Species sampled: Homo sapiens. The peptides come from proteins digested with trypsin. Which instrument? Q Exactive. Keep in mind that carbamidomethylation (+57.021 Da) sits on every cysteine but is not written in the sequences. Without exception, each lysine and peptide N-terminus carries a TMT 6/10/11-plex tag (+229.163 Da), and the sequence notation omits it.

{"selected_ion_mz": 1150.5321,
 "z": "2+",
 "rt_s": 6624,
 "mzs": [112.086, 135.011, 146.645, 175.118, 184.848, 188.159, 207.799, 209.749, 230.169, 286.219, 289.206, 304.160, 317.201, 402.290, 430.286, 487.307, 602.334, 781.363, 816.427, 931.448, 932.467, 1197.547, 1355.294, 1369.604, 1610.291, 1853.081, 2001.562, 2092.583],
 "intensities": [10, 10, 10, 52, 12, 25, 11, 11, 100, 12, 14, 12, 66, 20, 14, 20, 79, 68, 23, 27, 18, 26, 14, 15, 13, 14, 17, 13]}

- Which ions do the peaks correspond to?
  175.118 is y1 +R; 304.160 is y2 +E; 781.363 is y6; 1197.547 is y10; 1369.604 is y12 +GD; 317.201 is b1 +S; 430.286 is b2 +L; 487.307 is b3 +G; 602.334 is b4 +D; 816.427 is b6 +VD; 931.448 is b7 +D; 289.206 is a1; 402.290 is a2; 112.086 is R-NH3 immonium; 230.169 is cleaved tag

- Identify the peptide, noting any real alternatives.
  SLGDVDDGDTVTDFMAQER
Assignment confidence: confident, 99%

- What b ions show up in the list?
  b1, b2, b3, b4, b6 and b7.

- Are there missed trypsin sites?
  Zero missed sites.

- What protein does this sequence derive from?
  Ribosome-releasing factor 2, mitochondrial (GFM2, Q969S9), residues 99 to 117.